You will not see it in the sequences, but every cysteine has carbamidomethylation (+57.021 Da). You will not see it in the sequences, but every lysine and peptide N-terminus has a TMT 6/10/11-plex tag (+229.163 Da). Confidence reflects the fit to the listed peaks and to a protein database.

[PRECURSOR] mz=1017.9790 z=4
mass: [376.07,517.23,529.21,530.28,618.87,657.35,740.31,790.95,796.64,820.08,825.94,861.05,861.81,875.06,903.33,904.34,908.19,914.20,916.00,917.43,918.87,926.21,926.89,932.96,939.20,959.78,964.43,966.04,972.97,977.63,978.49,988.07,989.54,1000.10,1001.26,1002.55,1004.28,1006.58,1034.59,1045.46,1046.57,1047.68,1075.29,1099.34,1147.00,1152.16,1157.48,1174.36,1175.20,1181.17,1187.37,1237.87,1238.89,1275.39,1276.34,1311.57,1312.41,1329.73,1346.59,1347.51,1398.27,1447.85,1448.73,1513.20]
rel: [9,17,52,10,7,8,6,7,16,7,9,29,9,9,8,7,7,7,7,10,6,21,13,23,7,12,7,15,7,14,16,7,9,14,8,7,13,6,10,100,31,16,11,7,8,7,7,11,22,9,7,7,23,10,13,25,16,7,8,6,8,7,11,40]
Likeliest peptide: DPDERPTFEYIQSFLEDYFTATEPQYQPGENL
ID confidence: 99%
Modifications: only the fixed ones | Elemental formula: C182[13C]4H263N40[15N]O62 | Matched intensity: 42% | Protein match: Tyrosine-protein kinase Yes (YES1, P07947) | Residues: 512-543 | Taxon: Homo sapiens | Residues whose order the peaks leave open: D1-F8, E9-Y10, I11-Q12, S13-L15, D17-F19, P24-Y26, P28-L32
Assignments: y5 at 529.21; y6 at 657.35; y9 at 1045.46; y10 at 1174.36; y11 at 1275.39; y12 at 1346.59; b8 at 1187.37; b10++ at 740.31; b12++ at 861.05; b15++ at 1034.59; b16++ at 1099.34; b19++ at 1311.57; b23++ at 1513.20; y10-NH3 at 1157.48; y5 13C at 530.28; y9 13C at 1046.57; y12 13C at 1347.51

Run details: Species of origin: Homo sapiens. Experimental condition: material: cells (streptavidin-enriched proximity-labeled proteins); genotype: doxycycline-inducible AT1R-APEX overexpression; extract: biotin-streptavidin enrichment; method: TMT multiplexed labeling, Orbitrap. The protein sample was treated with trypsin for digestion. Ion dissociation was performed by CID. The fragment scans are low resolution (about ±0.5 m/z).